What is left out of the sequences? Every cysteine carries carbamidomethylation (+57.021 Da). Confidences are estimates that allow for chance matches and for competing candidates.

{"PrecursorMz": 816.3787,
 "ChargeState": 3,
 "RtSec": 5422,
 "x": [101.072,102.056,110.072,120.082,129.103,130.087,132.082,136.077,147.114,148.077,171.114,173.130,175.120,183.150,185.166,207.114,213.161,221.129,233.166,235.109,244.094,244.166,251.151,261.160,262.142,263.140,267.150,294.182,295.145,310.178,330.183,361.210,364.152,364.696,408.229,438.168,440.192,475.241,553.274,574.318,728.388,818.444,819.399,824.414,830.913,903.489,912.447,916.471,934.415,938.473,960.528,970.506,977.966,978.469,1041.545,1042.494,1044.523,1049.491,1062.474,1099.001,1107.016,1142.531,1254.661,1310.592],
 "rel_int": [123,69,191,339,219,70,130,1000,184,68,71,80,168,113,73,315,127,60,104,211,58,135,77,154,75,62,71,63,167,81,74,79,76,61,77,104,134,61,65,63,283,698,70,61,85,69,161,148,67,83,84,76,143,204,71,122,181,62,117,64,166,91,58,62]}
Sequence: no confident match
Measured neutral mass: 2446.114 Da

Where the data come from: Derived from Candida albicans. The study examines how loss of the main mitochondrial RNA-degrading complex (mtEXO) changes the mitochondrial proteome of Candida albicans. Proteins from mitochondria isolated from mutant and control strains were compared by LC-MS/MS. Recorded for this sample: material: isolated mitochondria; extract: FASP trypsin digest. Enzyme: trypsin. MS2 spectra: HCD, acquired on LTQ Orbitrap Elite.